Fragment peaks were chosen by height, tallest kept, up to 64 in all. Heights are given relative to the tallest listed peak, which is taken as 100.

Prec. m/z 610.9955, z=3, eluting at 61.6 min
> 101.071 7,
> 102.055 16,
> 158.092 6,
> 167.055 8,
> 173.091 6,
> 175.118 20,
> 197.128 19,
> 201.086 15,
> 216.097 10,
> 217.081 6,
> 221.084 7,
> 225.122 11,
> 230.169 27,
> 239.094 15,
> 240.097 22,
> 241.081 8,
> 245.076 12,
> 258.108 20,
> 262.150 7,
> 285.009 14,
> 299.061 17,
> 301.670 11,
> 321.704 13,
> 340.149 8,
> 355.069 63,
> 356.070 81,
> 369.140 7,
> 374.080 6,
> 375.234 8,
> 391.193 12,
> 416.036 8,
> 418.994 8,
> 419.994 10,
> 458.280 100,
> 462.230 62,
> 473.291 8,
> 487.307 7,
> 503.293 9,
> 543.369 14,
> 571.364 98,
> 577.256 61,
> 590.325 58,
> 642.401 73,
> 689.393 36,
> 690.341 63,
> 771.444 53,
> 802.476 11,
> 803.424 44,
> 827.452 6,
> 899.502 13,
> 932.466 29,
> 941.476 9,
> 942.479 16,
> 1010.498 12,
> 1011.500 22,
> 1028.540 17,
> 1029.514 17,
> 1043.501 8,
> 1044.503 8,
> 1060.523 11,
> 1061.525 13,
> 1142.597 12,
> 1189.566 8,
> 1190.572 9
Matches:
#1 [+229.1629]-K[+100.0160]IAEQELLDASER, 90%
Modified residues: a TMT 6/10/11-plex tag on the N-terminus and succinylation on K1
Monoisotopic mass: 1829.9574 Da
Mass error: +4.0 ppm
Share of listed intensity explained: 60%
Bond coverage: 11 of 12
Stretches of unproven order: S11-E12
Marked peaks: 101.071 imm. Q; 102.055 imm. E; 158.092 y1-NH3; 173.091 internal AE-CO; 175.118 y1; 201.086 internal AE; 217.081 internal SE; 230.169 cleaved tag; 240.097 internal EQ-H2O; 258.108 internal EQ; 321.704 b3^2+; 391.193 y3; 458.280 b1; 462.230 y4; 543.369 a2; 571.364 b2; 577.256 y5; 642.401 b3; 690.341 y6; 771.444 b4; 803.424 y7; 899.502 b5; 932.466 y8; 1028.540 b6; 1043.501 y9-NH3; 1044.503 y9-NH3 isotope; 1060.523 y9; 1061.525 y9 isotope; 1189.566 y10; 1190.572 y10 isotope

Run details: The sample was obtained from Mus musculus. The sample: strain: C57BL/6J; material: quadriceps muscle; extract: TiO2 phosphopeptide enrichment (acetyl-lysine flow-through); sex: female; mixed groups: young, aged, aged + Corylin, pooled reference. Proteins were digested with trypsin. The peptides were measured on Orbitrap Fusion Lumos.